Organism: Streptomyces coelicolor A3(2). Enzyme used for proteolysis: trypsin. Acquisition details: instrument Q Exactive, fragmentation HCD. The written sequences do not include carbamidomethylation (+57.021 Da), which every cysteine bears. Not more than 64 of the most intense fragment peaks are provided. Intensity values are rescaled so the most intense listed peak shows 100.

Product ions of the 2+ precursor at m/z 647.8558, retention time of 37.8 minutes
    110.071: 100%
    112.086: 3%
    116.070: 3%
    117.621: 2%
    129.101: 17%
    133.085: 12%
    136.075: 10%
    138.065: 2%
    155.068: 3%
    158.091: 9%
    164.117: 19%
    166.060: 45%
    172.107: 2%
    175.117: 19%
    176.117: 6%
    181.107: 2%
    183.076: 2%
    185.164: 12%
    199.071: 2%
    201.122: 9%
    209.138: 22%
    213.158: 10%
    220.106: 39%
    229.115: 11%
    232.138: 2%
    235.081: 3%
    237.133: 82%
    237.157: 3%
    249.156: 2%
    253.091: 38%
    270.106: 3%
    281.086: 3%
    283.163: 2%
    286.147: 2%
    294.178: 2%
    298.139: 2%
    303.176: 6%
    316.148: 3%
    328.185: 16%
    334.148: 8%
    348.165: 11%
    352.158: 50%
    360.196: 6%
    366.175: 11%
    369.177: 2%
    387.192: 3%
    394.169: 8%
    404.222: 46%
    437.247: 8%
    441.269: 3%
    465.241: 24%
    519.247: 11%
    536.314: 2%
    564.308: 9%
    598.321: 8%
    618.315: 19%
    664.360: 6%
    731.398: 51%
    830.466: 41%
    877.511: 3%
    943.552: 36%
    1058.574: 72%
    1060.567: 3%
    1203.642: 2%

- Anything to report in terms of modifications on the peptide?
  No, none.

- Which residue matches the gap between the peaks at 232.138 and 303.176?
  The peaks are 71.038 apart, matching alanine (A) with residue mass 71.037.

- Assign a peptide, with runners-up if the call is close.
  1. VHDLVIVDTAGR - 0.99

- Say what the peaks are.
  110.07 → imm H
237.13 → b2+
1058.57 → y10+
731.40 → y7+
352.16 → b3+
404.22 → y4+
830.47 → y8+
253.09 → internal-HD
943.55 → y9+
465.24 → b4+
209.14 → a2+
618.32 → y6+
175.12 → y1+
328.19 → internal-DLV
185.16 → internal-LV-CO
519.25 → y5+
366.18 → internal-HDL
229.12 → internal-DL
213.16 → internal-LV
158.09 → y1-NH3+
201.12 → internal-DL-CO
564.31 → b5+
437.25 → a4+
598.32 → y11++
334.15 → b3-H2O+
303.18 → y3+
387.19 → y4-NH3+
441.27 → internal-DLVI
112.09 → imm R-NH3
316.15 → internal-VDT
536.31 → a5+
298.14 → internal-VDT-H2O
232.14 → y2+
286.15 → y3-NH3+

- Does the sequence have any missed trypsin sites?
  Missed sites: 0.

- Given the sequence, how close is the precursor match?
  The calculated m/z comes out at 647.8593, for an error of -5.4 ppm.